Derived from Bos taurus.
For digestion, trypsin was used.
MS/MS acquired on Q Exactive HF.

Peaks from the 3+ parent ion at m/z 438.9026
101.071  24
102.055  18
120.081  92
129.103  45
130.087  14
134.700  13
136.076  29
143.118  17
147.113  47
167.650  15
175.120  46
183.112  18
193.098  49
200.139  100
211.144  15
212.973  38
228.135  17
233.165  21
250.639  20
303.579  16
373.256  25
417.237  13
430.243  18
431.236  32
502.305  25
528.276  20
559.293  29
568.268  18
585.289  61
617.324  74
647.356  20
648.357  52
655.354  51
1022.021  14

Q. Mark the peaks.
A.
175.120 y1
373.256 y3
502.305 y4
617.324 y5
528.276 b4
585.289 b5
568.268 b5-NH3
101.071 Imm-Q
102.055 Imm-E

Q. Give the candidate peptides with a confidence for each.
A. {"RGWQGLDEVVR": "high"}